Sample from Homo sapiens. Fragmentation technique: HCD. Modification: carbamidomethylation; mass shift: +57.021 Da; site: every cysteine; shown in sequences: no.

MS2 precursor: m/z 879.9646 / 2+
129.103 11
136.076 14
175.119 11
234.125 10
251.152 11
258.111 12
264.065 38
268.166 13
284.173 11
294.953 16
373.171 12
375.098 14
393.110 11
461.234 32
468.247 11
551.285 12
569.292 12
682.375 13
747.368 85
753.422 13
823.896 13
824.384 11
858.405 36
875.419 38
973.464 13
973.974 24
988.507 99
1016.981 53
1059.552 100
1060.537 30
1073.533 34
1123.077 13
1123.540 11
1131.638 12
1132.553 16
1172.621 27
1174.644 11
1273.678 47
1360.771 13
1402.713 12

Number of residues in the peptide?
Residues: 17.

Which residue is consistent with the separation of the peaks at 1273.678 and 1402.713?
Gap: 129.035 | Match: glutamate (E) | Residue mass: 129.043

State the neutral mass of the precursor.
In daltons, 1757.915, from (m/z − 1.00728) × 2.

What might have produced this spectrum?
LTAAETLALQGTQGQEK [highly likely, 90%]

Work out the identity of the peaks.
461.234 = y4, 747.368 = y7, 875.419 = y8, 988.507 = y9, 1059.552 = y10, 1172.621 = y11, 1273.678 = y12, 1402.713 = y13, 129.103 = y1-H2O, 858.405 = y8-NH3, 268.166 = b3-H2O, 468.247 = b5-H2O, 569.292 = b6-H2O, 682.375 = b7-H2O, 753.422 = b8-H2O, 258.111 = QE internal, 373.171 = TAAE internal

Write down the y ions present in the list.
y4, y7, y8, y9, y10, y11, y12 and y13.